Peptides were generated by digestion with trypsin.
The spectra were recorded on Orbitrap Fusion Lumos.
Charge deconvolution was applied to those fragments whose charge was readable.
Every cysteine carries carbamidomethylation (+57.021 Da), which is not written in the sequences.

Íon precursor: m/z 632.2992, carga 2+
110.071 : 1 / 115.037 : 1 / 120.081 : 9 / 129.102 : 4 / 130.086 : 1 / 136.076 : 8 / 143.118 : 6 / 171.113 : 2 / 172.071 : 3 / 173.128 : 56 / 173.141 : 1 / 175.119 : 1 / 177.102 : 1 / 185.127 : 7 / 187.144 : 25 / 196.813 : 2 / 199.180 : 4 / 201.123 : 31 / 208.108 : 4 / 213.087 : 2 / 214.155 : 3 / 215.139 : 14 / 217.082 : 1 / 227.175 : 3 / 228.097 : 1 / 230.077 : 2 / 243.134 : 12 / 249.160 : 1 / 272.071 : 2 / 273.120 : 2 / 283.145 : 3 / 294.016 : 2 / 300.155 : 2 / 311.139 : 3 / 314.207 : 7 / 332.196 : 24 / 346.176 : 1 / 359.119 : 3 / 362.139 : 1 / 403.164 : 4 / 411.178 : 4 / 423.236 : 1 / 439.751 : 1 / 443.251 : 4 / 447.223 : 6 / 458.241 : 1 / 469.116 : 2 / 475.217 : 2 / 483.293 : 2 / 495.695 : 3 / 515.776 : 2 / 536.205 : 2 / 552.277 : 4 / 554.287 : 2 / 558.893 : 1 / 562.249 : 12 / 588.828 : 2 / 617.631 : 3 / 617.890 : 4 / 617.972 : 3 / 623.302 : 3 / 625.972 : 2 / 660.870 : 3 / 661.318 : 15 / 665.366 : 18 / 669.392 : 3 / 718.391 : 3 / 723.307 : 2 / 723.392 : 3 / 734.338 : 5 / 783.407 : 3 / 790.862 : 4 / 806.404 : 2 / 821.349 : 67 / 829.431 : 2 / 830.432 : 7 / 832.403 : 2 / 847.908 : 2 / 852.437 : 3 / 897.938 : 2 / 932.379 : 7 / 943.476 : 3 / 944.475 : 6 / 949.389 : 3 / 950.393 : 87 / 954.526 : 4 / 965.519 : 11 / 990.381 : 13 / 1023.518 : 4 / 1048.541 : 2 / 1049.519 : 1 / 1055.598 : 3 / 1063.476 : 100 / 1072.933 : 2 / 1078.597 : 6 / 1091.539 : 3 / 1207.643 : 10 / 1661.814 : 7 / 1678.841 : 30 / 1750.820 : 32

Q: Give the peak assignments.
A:
185.13: y1 +R(+10)
332.20: y2 +F
447.22: y3 +D
562.25: y4 +D
661.32: y5 +V
821.35: y6 +C
411.18: y6++
950.39: y7 +E
1063.48: y8 +I
201.12: b2 +SI
314.21: b3 +I
443.25: b4 +E
932.38: y7-H2O
173.13: a2
199.18: internal-II-CO
215.14: internal-IE-CO
227.18: internal-II
243.13: internal-IE
403.16: internal-IEC
120.08: immonium F

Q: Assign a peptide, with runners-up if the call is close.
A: SIIECVDDFR(+10) (0.99)